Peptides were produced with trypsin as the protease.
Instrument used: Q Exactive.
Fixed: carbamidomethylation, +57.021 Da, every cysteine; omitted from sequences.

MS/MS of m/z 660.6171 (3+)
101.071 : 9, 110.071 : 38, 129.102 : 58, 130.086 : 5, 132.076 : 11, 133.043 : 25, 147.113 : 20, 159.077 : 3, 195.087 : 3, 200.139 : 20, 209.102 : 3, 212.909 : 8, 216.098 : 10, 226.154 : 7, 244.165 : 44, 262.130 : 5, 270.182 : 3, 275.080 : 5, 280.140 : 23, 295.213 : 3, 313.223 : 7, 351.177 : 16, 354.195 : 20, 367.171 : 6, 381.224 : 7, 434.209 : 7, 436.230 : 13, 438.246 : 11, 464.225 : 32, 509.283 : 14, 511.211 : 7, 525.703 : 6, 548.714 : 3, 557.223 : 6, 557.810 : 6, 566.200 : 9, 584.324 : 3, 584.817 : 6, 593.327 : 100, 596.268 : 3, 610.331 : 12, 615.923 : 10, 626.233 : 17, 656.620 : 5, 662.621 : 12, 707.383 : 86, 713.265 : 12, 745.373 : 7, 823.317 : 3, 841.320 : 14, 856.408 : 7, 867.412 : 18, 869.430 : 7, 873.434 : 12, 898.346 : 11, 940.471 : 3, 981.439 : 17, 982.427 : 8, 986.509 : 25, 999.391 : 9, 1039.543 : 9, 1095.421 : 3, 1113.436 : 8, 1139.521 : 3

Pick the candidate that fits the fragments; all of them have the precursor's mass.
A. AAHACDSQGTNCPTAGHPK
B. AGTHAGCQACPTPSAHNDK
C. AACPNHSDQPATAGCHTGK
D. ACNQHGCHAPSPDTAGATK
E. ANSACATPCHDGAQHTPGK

Result: A, AAHACDSQGTNCPTAGHPK.

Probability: 0.99
Peak annotations: 101.071 (Q immonium), 110.071 (H immonium), 129.102 (y1-H2O), 130.086 (y1-NH3), 133.043 (C(cam) immonium), 147.113 (y1), 159.077 (int(GT)), 195.087 (int(GH)), 209.102 (int(AH)), 216.098 (int(SQ)), 226.154 (y2-H2O), 244.165 (y2), 262.130 (b3-H2O), 275.080 (int(NC)), 280.140 (b3), 351.177 (b4), 354.195 (y7++), 367.171 (int(TAGH)), 381.224 (y3), 434.209 (y8++), 438.246 (y4), 464.225 (int(PTAGH)), 509.283 (y5), 511.211 (b5), 557.223 (b11++), 610.331 (y6), 626.233 (b6), 707.383 (y7), 713.265 (b7), 823.317 (b8-H2O), 841.320 (b8), 867.412 (y8), 898.346 (b9), 999.391 (b10), 1095.421 (b11-H2O), 1113.436 (b11), 1139.521 (y11)